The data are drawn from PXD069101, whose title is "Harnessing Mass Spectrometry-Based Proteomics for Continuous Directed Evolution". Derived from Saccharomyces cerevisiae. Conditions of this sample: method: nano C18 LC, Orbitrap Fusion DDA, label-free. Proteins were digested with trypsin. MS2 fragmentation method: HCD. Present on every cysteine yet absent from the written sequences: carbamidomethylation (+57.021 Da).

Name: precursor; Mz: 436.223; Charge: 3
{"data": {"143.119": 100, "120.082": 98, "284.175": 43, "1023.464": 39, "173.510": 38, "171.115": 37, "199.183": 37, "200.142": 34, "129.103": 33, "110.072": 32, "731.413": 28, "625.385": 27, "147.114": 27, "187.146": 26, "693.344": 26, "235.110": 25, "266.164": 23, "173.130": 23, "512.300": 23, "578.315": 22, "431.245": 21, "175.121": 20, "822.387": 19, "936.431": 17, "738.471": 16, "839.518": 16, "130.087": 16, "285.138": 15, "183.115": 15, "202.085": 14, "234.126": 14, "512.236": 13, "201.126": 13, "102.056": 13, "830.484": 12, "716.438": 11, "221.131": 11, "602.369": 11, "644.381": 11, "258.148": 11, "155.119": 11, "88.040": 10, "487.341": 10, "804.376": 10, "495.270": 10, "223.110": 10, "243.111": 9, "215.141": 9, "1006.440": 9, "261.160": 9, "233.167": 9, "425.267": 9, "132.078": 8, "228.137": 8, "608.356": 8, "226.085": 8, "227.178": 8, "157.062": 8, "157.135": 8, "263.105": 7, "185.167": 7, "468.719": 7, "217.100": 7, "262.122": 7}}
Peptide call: LGLSNEDFFHK (very high)
Mods: none
Elemental formula: C60H87N15O18
Calculated mass: 1305.6354 Da
Cleavages seen: 9 of 10
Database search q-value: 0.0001
Taxon: Saccharomyces cerevisiae
Precursor neutral mass: 1305.647 Da
Residues the ladder does not order: L1-G2
Peaks accounted for:
- imm D, 88.04
- imm E, 102.06
- imm H, 110.07
- imm F, 120.08
- y1-H2O, 129.10
- y1-NH3, 130.09
- a2, 143.12
- y1, 147.11
- b2, 171.12
- int LS-CO, 173.13
- int LS-H2O, 183.12
- int LS, 201.13
- int SN, 202.09
- int DF-CO, 235.11
- int GLS, 258.15
- int DF, 263.11
- y2-H2O, 266.16
- y2, 284.18
- int FH, 285.14
- y3, 431.25
- y7++, 468.72
- y8++, 512.24
- y4, 578.32
- y5, 693.34
- y6-H2O, 804.38
- y6, 822.39
- y7, 936.43
- y8-NH3, 1006.44
- y8, 1023.46